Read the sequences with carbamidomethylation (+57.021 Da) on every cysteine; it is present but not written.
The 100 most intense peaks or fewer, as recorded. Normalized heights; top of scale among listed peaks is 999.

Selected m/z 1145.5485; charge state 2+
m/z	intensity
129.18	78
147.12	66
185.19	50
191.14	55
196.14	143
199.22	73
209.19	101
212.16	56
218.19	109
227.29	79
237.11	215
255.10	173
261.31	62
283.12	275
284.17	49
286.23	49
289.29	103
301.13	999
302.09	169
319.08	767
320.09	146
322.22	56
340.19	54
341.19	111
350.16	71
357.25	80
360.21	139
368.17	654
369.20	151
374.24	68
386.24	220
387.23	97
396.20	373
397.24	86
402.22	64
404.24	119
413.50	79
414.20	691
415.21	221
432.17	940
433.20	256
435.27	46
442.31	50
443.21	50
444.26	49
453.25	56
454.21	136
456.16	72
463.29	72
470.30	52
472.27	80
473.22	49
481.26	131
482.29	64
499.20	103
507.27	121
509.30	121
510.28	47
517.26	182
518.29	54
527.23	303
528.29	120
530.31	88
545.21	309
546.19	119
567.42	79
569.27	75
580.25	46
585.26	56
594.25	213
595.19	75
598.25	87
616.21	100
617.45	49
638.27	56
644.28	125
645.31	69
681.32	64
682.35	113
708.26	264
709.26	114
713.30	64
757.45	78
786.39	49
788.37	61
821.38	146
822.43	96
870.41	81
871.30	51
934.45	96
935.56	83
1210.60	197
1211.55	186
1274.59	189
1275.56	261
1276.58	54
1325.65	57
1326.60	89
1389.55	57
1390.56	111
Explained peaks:
ion	m/z
y1	147.12
y2	218.19
y3	289.29
y5	507.27
y6	594.25
y7	708.26
y8	821.38
y9	934.45
y12	1274.59
y13	1389.55
b2	319.08
b3	432.17
b4	545.21
b5	616.21
b7	788.37
b2-H2O	301.13
b3-H2O	414.20
b4-H2O	527.23
b5-H2O	598.25
b6-H2O	713.30
a3	404.24
a4	517.26
b3-H2O 13C	415.21
b3 13C	433.20
b4-H2O 13C	528.29
b4 13C	546.19
y6 13C	595.19
y7 13C	709.26
y8 13C	822.43
Match: [Acetyl]-EM[Oxidation]LIADGIDPNELLNSMSAAK (confidence 0.80)
Precursor neutral mass: 2289.082 Da

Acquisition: Sample conditions: organism: Salmonella enterica serovar Typhimurium; material: cells; medium: M9CA medium with glucose. Protease used: trypsin. Instrument of acquisition: Orbitrap Fusion Lumos. The fragment scans are low resolution (about ±0.5 m/z).